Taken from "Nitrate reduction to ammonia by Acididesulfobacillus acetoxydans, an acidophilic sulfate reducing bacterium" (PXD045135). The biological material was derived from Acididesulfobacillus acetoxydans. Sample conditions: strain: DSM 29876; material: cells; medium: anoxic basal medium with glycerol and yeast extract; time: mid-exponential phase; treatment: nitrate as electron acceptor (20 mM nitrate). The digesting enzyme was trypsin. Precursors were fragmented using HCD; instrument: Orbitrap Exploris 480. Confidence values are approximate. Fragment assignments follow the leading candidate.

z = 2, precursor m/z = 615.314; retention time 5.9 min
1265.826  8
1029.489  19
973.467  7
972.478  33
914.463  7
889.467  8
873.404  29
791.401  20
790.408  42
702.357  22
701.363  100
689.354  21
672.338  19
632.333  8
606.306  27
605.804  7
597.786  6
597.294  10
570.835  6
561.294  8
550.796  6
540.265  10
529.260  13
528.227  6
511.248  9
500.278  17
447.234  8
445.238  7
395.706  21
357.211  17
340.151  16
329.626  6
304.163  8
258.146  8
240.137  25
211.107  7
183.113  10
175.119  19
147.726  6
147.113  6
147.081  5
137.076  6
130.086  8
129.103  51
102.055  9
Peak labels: 175.119 is y1, 304.163 is y2, 701.363 is y7, 873.404 is y9, 972.478 is y10, 550.796 is y11^2, 258.146 is b2, 357.211 is b3, 529.260 is b5, 240.137 is b2-H2O, 511.248 is b5-H2O, 102.055 is a1, 606.306 is precursor-H2O^2
Suggested sequence: EKVGDPGVSGER
ID confidence: very high
Next best: n/a
Elemental formula: C50H84N16O20
Calculated mass: 1228.6048 Da
Matched intensity: 43%
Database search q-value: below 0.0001
Protein match: 2-hydroxyglutaryl-CoA dehydratase, D-component (DEACI_1855, A0A8S0WFN1)
Position in protein: 260-271
Organism: Acididesulfobacillus acetoxydans